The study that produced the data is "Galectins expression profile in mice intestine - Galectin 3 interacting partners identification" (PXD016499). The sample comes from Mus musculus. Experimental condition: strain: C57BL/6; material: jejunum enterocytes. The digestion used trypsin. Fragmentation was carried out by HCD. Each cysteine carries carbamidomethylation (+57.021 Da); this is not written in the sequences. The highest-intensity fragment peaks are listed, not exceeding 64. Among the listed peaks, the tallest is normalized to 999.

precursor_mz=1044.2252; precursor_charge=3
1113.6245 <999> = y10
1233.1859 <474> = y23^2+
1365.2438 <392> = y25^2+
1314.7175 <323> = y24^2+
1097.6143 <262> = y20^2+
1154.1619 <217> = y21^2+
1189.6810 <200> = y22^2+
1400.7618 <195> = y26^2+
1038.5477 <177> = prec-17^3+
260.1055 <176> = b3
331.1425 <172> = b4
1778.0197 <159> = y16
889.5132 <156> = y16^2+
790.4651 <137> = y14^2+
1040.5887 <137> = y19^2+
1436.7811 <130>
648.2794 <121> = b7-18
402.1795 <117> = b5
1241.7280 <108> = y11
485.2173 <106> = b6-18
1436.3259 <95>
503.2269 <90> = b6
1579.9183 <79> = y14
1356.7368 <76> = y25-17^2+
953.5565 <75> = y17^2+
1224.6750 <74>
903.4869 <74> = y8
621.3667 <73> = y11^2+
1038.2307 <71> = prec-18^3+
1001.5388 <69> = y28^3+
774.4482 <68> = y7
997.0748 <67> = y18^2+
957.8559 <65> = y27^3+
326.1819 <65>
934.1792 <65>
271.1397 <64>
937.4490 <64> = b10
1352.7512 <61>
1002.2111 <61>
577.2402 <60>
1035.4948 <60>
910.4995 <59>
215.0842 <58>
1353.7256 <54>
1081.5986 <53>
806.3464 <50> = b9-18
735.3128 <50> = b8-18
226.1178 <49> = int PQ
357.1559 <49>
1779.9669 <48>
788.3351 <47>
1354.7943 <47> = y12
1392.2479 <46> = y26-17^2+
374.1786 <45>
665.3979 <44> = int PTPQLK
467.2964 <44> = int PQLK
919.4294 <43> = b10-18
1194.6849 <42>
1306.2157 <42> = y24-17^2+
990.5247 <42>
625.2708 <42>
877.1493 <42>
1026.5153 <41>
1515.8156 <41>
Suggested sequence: GAMAATYSALNSSKPTPQLKPIESSILAQR
Est. probability: 99%
Alternatives: none found
Mods: none; Theoretical neutral mass: 3129.6492 Da; Mass error: +1.4 ppm; Backbone bonds with an ion: 19 of 29; Source protein: Ribosomal protein S6 kinase alpha-1 (Rps6ka1, P18653); Order taken from the database: G1-A2, P15-T16, P17-Q18, P21-I22, S24-R30